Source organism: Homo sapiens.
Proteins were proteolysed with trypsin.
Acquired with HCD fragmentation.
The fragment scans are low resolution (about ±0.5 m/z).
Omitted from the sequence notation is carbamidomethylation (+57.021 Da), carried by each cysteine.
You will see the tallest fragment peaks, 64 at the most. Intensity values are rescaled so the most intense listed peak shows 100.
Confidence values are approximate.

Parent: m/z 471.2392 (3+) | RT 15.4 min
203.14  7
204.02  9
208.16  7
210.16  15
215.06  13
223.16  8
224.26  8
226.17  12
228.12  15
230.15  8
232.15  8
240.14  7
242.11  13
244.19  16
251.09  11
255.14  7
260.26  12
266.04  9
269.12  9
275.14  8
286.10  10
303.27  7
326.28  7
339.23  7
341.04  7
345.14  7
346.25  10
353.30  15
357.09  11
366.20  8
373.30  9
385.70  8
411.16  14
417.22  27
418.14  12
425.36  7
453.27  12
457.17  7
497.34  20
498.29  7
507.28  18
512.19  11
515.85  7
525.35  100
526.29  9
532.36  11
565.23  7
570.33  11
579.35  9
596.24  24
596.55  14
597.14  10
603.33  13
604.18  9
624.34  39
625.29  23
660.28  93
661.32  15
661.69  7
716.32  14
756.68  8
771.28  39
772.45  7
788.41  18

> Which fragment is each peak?
525.35: b5, 660.28: y6, 624.34: b6, 417.22: y3, 497.34: a5, 788.41: y7, 507.28: b5-H2O, 661.32: y6 isotope, 603.33: y5, 532.36: y4, 526.29: b5 isotope, 269.12: b2-NH3, 385.70: y7-H2O^2, 339.23: b3-H2O, 303.27: y2

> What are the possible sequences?
- ERAPAVQGADNQR, probability 0.99

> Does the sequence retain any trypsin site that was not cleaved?
1 (after R2).